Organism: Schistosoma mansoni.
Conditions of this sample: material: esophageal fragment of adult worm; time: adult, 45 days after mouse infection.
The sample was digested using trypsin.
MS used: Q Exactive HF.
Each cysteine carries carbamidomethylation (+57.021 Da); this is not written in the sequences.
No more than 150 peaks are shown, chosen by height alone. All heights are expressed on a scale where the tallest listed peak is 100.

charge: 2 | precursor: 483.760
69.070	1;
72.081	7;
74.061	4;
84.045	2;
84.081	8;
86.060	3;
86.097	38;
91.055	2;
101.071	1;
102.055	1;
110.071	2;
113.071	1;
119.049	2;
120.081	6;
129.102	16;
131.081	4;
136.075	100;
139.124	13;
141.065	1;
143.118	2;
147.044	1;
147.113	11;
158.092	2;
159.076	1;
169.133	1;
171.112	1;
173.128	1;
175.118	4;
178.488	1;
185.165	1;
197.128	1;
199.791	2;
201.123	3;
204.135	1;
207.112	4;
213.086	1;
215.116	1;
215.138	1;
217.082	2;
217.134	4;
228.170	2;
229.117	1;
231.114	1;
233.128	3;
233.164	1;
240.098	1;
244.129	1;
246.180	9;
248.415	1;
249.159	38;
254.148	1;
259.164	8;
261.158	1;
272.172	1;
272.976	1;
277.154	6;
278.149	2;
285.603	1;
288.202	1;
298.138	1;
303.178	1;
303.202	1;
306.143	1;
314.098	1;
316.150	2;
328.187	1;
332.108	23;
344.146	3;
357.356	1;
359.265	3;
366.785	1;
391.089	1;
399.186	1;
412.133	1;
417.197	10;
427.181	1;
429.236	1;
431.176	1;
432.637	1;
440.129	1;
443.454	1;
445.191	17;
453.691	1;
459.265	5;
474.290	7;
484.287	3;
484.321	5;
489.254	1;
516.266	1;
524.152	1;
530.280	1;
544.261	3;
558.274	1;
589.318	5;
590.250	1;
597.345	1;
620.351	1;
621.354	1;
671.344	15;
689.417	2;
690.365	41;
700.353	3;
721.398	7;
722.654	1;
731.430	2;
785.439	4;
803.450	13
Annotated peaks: {"147.113": "y1", "246.180": "y2", "359.265": "y3", "474.290": "y4", "589.318": "y5", "690.365": "y6", "803.450": "y7", "277.154": "b2", "129.102": "y1-H2O", "228.170": "y2-H2O", "785.439": "y7-H2O", "590.250": "b5-H2O", "249.159": "a2", "197.128": "int(LT-H2O)", "201.123": "int(DI-CO)", "215.138": "int(LT)", "217.082": "int(TD)", "229.117": "int(DI)", "314.098": "int(TDD-H2O)", "328.187": "int(DIV)", "332.108": "int(TDD)", "344.146": "int(DDI)", "445.191": "int(LTDD)", "72.081": "Imm-V", "74.061": "Imm-T", "84.081": "Imm-K-NH3", "86.097": "Imm-L/I", "136.075": "Imm-Y"}
Assignment: YLTDDIVK - very high
Molecular formula: C44H71N9O15
Theoretical neutral mass: 965.5070 Da
Explained intensity: 70%
Cleavages seen: 7 of 7
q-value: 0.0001
Precursor neutral mass: 965.505 Da